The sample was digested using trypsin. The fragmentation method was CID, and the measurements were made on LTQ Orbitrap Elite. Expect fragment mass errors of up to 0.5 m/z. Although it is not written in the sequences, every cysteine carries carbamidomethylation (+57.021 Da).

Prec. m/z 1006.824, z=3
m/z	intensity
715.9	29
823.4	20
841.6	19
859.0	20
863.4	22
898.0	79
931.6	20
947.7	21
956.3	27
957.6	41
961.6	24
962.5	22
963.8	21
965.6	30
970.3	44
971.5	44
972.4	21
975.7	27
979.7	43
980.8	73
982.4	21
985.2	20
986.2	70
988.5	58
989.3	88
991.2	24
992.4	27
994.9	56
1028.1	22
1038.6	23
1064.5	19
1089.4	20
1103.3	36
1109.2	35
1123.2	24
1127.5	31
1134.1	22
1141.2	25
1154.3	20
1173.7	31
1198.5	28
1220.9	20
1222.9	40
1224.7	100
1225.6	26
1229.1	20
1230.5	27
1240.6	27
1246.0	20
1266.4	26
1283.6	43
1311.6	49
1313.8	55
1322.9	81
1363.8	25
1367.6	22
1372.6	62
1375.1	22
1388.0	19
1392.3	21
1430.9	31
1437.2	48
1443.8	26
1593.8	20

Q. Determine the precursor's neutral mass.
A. In daltons, 3017.450, from (m/z − 1.00728) × 3.

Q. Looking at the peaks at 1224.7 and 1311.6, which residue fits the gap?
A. The spacing comes out at 86.9. That corresponds to serine (S), residue mass 87.0.

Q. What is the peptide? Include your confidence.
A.
1. HFTNETLLDVLFYNSPTYCQSIVEK 99%

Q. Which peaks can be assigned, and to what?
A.
715.9 → b12²⁺
863.4 → y7
898.0 → b15²⁺
1127.5 → y9
1222.9 → b20²⁺
1224.7 → y10
1225.6 → y10 isotope
1266.4 → b21²⁺
1283.6 → b11
1311.6 → y11
1313.8 → b22-H2O²⁺
1322.9 → b22²⁺
1367.6 → y23²⁺
1372.6 → b23²⁺
1430.9 → b12
1437.2 → b24²⁺
1593.8 → b13